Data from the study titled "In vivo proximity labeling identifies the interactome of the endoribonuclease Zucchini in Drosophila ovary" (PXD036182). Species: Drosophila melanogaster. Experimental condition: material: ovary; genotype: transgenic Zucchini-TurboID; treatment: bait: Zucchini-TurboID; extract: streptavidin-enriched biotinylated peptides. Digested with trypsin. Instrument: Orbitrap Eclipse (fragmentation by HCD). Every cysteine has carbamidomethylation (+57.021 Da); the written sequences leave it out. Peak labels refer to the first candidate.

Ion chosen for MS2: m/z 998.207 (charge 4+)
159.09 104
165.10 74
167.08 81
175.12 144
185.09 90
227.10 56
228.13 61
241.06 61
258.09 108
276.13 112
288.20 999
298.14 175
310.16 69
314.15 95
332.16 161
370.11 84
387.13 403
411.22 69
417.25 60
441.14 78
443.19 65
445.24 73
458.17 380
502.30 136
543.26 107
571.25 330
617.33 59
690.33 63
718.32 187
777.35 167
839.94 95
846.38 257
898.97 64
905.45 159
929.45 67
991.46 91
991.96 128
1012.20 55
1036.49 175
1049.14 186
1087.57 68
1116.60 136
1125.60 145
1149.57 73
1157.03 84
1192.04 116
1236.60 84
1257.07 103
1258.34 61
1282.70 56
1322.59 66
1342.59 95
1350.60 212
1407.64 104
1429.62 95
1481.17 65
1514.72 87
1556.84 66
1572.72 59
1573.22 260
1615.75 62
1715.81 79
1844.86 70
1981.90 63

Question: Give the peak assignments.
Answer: 175.12 (y1 +R), 288.20 (y2 +I), 502.30 (y4 +VD), 617.33 (y5 +D), 777.35 (y6 +C), 905.45 (y7 +K), 1036.49 (y8 +M), 1149.57 (y9 +I), 1236.60 (y10 +S), 1715.81 (y14), 1844.86 (y15 +E), 1981.90 (y16 +H), 991.46 (y16²⁺), 1192.04 (y20²⁺), 1350.60 (y23²⁺ +GME), 1572.72 (y27²⁺), 258.09 (b2 +CP), 387.13 (b3 +E), 458.17 (b4 +A), 571.25 (b5 +L), 718.32 (b6 +F), 846.38 (b7 +Q), 543.26 (a5), 690.33 (a6), 167.08 (internal PS-H2O), 185.09 (internal PS), 227.10 (internal PE), 276.13 (internal FQ), 298.14 (internal PEA), 314.15 (internal PSF-H2O), 332.16 (internal PSF), 411.22 (internal PEAL), 445.24 (internal PSFL), 991.96 (y16²⁺ M+1)

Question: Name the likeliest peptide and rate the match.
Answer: CPEALFQPSFLGMEACGIHETTYNSIMKCDVDIR (0.99)

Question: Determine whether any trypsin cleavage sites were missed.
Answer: 1 in total, after K28.

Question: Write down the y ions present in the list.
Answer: y1, y2, y4, y5, y6, y7, y8, y9, y10, y14, y15, y16, y20, y23 and y27.